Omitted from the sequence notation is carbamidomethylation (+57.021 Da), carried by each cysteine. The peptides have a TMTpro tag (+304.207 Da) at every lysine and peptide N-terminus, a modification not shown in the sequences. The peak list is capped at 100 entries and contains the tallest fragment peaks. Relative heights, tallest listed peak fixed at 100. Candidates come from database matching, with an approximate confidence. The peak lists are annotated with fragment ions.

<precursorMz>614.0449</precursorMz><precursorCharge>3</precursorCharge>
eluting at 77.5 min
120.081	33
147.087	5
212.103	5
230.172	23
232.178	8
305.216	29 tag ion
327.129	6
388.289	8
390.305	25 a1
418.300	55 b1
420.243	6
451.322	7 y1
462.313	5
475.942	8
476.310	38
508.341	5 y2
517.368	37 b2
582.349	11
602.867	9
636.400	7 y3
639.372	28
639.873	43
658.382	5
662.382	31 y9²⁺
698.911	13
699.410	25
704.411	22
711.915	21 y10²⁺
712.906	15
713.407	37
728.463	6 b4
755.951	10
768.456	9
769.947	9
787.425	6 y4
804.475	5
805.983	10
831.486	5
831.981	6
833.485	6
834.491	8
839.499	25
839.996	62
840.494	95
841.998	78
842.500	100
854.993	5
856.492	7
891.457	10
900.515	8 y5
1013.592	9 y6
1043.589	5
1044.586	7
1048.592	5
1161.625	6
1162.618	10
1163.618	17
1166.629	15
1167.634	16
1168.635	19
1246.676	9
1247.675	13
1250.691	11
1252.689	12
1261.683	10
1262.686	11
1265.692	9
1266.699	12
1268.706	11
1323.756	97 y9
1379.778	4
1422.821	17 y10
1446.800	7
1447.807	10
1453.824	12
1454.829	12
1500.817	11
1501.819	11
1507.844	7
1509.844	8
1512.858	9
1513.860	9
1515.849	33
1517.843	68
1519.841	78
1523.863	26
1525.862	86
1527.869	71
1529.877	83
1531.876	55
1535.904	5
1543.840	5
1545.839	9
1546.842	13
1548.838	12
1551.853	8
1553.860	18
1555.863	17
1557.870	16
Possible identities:
1. IVPNVLLEQGK + a sodium ion in place of a proton (+21.982 Da) (site open) 90%
Protein's organism: Homo sapiens
Precursor neutral mass: 1839.113 Da

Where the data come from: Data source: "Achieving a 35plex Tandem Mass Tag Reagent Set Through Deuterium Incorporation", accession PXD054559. This sample is of Homo sapiens origin. Sample conditions: material: cells. Protease for the digest: trypsin. Peptide fragmentation: HCD.